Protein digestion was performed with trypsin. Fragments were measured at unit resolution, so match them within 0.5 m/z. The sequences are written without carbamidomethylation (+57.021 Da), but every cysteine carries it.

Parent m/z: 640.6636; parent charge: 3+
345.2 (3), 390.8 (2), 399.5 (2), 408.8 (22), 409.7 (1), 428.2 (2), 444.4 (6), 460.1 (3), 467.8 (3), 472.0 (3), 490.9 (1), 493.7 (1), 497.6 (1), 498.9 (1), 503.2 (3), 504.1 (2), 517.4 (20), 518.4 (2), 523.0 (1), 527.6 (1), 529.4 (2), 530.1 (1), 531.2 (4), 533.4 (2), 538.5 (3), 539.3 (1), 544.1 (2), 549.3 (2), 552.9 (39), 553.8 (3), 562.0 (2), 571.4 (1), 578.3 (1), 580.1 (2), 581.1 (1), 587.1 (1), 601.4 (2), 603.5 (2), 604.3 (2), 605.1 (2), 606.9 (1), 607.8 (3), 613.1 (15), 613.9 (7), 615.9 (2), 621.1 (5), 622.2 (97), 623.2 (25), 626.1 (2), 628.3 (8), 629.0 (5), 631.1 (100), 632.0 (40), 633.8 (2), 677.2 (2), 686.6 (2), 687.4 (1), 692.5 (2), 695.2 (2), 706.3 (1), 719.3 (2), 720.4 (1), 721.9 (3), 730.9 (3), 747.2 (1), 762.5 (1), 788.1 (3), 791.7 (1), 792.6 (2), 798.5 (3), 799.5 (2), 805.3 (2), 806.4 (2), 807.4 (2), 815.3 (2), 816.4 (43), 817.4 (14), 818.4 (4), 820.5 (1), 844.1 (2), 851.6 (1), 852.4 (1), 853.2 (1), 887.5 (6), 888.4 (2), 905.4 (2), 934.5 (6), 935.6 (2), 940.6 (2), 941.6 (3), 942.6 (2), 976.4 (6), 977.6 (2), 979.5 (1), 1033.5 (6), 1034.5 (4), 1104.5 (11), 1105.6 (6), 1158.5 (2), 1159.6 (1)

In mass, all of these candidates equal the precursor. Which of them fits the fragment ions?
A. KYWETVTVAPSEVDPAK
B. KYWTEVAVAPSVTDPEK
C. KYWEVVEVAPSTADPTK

Which one? C, KYWEVVEVAPSTADPTK. Matches among the b and y ions: 10 for A, 7 for B and 26 for C.

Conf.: high
Fragment matches: y8 (816.4) | b9++ (552.9) | y8++ (408.8) | b8++ (517.4) | y8 13C (817.4) | b9 (1104.5) | b8 (1033.5) | b9 13C (1105.6) | b7 (934.5) | y9++ (444.4) | b8 13C (1034.5) | y5 (531.2) | y12++ (607.8) | b13++ (730.9) | y3 (345.2) | y7 (719.3) | b6 (805.3) | b7 13C (935.6) | y7 13C (720.4)